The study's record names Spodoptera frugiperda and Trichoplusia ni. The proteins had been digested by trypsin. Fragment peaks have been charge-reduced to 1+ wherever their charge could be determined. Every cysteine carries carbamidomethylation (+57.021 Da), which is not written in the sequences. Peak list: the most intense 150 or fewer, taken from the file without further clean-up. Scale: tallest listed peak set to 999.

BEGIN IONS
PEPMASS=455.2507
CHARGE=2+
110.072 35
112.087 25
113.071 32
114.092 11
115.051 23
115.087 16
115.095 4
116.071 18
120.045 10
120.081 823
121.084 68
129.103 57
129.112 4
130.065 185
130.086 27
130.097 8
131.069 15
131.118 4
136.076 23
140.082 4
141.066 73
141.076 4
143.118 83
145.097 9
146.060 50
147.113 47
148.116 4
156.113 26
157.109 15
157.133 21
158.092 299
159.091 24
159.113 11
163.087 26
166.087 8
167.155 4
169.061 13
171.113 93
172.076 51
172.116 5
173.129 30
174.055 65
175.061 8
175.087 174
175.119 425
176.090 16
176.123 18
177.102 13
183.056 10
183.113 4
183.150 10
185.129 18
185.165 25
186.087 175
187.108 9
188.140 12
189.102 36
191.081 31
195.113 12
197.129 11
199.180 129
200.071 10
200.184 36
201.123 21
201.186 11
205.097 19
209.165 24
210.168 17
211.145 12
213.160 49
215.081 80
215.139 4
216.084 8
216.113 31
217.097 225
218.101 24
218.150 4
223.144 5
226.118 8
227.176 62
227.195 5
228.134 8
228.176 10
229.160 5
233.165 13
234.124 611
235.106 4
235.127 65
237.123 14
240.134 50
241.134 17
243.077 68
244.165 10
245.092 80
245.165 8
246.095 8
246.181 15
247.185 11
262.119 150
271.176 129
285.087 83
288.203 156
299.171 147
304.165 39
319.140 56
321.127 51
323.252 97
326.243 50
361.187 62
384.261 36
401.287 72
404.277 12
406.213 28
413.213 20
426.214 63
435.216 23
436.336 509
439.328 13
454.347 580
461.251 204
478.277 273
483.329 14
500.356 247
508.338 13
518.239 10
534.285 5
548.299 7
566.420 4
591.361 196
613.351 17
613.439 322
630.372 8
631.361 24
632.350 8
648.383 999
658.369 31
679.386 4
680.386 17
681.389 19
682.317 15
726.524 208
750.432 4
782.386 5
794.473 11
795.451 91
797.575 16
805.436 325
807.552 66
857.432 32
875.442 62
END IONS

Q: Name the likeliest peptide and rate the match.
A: NFGIW(kyn)LR (strong, 90%)

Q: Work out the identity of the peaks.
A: y5 = 648.38; immonium F = 120.08; a2 = 234.12; y1 = 175.12; y1-NH3 = 158.09; y3 = 478.28; y3-NH3 = 461.25; y4 = 591.36; y2 = 288.20; b2 = 262.12; y2-NH3 = 271.18; internal GI = 171.11; y6 = 795.45; internal GI-CO = 143.12; b2-NH3 = 245.09; immonium F isotope = 121.08; a2 isotope = 235.13; internal GIW(kyn) = 361.19; b3 = 319.14; internal IW(kyn) = 304.17; immonium R-NH3 = 112.09; y5-NH3 = 631.36; immonium W = 159.09; internal FG = 205.10; y1 isotope = 176.12; y1-H2O = 157.11; internal FG-CO = 177.10; b2-NH3 isotope = 246.10; internal GI isotope = 172.12; immonium R = 129.11